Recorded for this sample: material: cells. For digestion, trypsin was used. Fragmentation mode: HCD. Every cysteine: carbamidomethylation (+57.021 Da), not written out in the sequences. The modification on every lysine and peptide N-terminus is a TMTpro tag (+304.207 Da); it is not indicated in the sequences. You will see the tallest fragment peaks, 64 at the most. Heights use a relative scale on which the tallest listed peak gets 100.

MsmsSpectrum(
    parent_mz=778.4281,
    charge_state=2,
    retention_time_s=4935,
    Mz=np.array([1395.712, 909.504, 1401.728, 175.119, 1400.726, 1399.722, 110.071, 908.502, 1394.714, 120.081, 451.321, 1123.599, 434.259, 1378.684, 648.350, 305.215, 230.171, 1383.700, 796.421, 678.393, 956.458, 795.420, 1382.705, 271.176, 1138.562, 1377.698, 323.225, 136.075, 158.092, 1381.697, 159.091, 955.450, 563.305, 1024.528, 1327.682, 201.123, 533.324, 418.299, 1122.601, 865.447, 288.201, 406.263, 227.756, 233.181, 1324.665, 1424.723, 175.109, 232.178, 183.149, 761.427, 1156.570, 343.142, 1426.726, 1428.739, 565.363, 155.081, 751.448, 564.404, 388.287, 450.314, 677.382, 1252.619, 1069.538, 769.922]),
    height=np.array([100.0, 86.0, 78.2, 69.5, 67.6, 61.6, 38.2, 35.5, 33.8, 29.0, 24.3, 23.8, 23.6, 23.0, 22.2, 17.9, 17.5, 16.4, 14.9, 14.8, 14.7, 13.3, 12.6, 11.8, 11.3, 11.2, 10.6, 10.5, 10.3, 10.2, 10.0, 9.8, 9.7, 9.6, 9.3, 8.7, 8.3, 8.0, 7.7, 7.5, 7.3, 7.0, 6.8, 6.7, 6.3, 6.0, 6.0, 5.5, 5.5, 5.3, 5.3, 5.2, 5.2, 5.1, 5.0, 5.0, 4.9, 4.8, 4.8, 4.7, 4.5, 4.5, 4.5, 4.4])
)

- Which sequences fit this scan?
  EVDFCISLLR (prob. 0.99)

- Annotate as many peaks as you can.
  y1: 175.12
y7: 908.50
imm(F): 120.08
b1: 434.26
b3: 648.35
whole tag: 305.22
b4: 795.42
y2-17: 271.18
y1-17: 158.09
b5: 955.45
b2: 533.32
y9: 1122.60
y2: 288.20
a1: 406.26
y6: 761.43